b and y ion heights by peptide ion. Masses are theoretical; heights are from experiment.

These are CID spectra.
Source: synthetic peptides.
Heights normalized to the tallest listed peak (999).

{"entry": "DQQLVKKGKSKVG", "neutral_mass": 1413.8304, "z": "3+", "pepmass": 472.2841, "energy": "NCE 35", "peakList": [[1025.610, 5, "b9+"], [930.609, 15, "y9+"], [897.515, 3, "b8+"], [840.494, 22, "b7+"], [712.399, 4, "b6+"], [703.446, 53, "y7+"], [670.406, 76, "b12++"], [650.409, 109, "y12++"], [620.872, 342, "b11++"], [586.380, 999, "y11++"], [584.304, 116, "b5+"], [575.351, 217, "y6+"], [556.825, 177, "b10++"], [522.350, 221, "y10++"], [518.330, 88, "y5+"], [513.309, 94, "b9++"], [485.235, 116, "b4+"], [465.808, 757, "y9++"], [449.261, 166, "b8++"], [416.274, 234, "y8++"], [390.235, 73, "y4+"], [372.151, 86, "b3+"], [352.227, 96, "y7++"], [303.203, 33, "y3+"], [288.179, 90, "y6++"], [259.668, 3, "y5++"], [244.093, 179, "b2+"], [175.108, 36, "y2+"], [152.105, 2, "y3++"]]}

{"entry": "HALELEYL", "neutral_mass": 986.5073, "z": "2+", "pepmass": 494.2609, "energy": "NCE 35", "peakList": [[856.420, 776, "b7+"], [850.456, 1, "y7+"], [779.419, 1, "y6+"], [693.357, 999, "b6+"], [666.334, 4, "y5+"], [564.314, 62, "b5+"], [537.292, 28, "y4+"], [451.230, 32, "b4+"], [428.714, 669, "b7++"], [424.208, 37, "y3+"], [347.182, 22, "b6++"], [322.187, 2, "b3+"], [295.165, 503, "y2+"], [282.661, 1, "b5++"], [226.119, 1, "b4++"], [209.103, 1, "b2+"]]}

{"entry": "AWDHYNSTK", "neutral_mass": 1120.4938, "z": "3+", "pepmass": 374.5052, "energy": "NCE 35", "peakList": [[874.348, 1, "b7+"], [864.385, 3, "y7+"], [787.316, 3, "b6+"], [749.358, 3, "y6+"], [673.273, 1, "b5+"], [612.299, 32, "y5+"], [525.736, 723, "y8++"], [510.210, 58, "b4+"], [488.201, 18, "b8++"], [449.235, 26, "y4+"], [437.678, 4, "b7++"], [432.696, 999, "y7++"], [394.162, 8, "b6++"], [375.182, 1, "y6++"], [337.140, 10, "b5++"], [335.193, 21, "y3+"], [306.653, 35, "y5++"], [258.124, 223, "b2+"], [255.608, 17, "b4++"], [248.160, 4, "y2+"], [225.121, 2, "y4++"], [147.113, 7, "y1+"]]}

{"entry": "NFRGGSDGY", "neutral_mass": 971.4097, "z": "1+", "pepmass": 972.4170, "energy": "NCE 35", "peakList": [[858.374, 22, "y8+"], [791.343, 39, "b8+"], [734.322, 999, "b7+"], [711.306, 17, "y7+"], [619.295, 11, "b6+"], [555.205, 9, "y6+"], [532.263, 5, "b5+"], [498.183, 6, "y5+"], [475.241, 7, "b4+"], [441.162, 1, "y4+"], [418.220, 38, "b3+"], [354.130, 1, "y3+"]]}

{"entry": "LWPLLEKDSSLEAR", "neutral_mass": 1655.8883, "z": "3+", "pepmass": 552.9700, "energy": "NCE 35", "peakList": [[1282.704, 1, "b11+"], [1169.620, 1, "b10+"], [1082.588, 1, "b9+"], [995.556, 1, "b8+"], [905.469, 1, "y8+"], [880.529, 1, "b7+"], [777.374, 3, "y7+"], [772.409, 7, "y13++"], [752.434, 3, "b6+"], [741.896, 1, "b13++"], [706.377, 8, "b12++"], [679.370, 999, "y12++"], [662.347, 5, "y6+"], [641.856, 2, "b11++"], [630.843, 7, "y11++"], [623.392, 4, "b5+"], [585.314, 6, "b10++"], [575.315, 7, "y5+"], [574.301, 8, "y10++"], [541.798, 4, "b9++"], [517.759, 10, "y9++"], [510.307, 4, "b4+"], [498.282, 3, "b8++"], [488.283, 5, "y4+"], [453.238, 126, "y8++"], [440.768, 1, "b7++"], [397.223, 1, "b3+"], [389.190, 1, "y7++"], [375.199, 6, "y3+"], [331.677, 2, "y6++"], [300.171, 147, "b2+"], [288.161, 1, "y5++"], [246.156, 4, "y2+"], [244.645, 1, "y4++"], [188.103, 2, "y3++"], [175.119, 1, "y1+"]]}

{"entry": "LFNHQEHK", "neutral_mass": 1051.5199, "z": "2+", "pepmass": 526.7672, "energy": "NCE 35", "peakList": [[939.443, 44, "y7+"], [906.422, 713, "b7+"], [792.375, 513, "y6+"], [769.363, 739, "b6+"], [678.332, 378, "y5+"], [640.320, 137, "b5+"], [541.273, 206, "y4+"], [512.262, 553, "b4+"], [470.225, 434, "y7++"], [453.714, 591, "b7++"], [413.214, 105, "y3+"], [396.691, 999, "y6++"], [375.203, 127, "b3+"], [339.670, 39, "y5++"], [284.172, 327, "y2+"], [271.140, 7, "y4++"], [261.160, 144, "b2+"]]}

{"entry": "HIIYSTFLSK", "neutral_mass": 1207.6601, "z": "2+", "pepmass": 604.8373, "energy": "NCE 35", "peakList": [[1071.609, 155, "y9+"], [1062.562, 23, "b9+"], [975.530, 50, "b8+"], [958.524, 999, "y8+"], [862.446, 41, "b7+"], [845.440, 254, "y7+"], [715.377, 11, "b6+"], [682.377, 67, "y6+"], [614.330, 4, "b5+"], [536.308, 3, "y9++"], [531.785, 7, "b9++"], [527.298, 22, "b4+"], [494.297, 14, "y4+"], [488.269, 4, "b8++"], [431.727, 3, "b7++"], [423.224, 8, "y7++"], [364.234, 48, "b3+"], [358.192, 1, "b6++"], [347.229, 35, "y3+"], [251.150, 263, "b2+"], [234.145, 31, "y2+"]]}